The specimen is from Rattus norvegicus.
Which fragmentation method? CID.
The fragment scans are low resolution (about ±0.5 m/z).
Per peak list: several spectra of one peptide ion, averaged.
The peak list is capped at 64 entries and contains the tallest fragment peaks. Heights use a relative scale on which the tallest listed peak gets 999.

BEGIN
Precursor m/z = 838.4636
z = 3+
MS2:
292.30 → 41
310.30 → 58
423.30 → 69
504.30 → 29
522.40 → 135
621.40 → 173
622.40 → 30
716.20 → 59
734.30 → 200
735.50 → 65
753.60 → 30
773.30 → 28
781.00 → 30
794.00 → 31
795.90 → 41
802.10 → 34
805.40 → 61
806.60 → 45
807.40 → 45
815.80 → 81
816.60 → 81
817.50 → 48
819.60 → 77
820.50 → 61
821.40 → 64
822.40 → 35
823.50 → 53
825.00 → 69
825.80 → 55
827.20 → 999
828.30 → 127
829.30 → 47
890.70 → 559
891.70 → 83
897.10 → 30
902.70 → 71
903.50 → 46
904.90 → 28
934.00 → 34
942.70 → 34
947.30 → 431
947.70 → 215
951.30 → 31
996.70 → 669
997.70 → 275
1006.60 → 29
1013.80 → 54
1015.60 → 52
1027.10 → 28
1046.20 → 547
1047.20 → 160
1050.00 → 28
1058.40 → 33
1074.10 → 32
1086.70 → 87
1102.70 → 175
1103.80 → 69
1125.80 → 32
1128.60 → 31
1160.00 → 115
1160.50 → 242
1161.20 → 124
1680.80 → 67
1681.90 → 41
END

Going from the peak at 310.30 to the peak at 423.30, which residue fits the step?
The gap amounts to 113.00; the matching residue is leucine or isoleucine (L/I) at residue mass 113.08.

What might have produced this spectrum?
  GHDIVVLVPEVNLLLGESKYYR	99%

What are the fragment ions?
b3 (310.30), b4 (423.30), b5-H2O (504.30), b5 (522.40), b6 (621.40), b6 M+1 (622.40), y15 2+ (890.70), y16 2+ (947.30), y17 2+ (996.70), y8 (1015.60), y18 2+ (1046.20), y19 2+ (1102.70), y9 (1128.60), y20 2+ (1160.50), b21-H2O 2+ (1161.20)

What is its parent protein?
UDP-glucuronosyltransferase 1A6 (Ugt1a6, P08430), residues 52 to 73.

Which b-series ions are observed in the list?
b3, b4, b5 and b6.

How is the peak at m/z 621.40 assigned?
The peak at m/z 621.40 is b6: the first 6 residues (GHDIVV), charge 1+.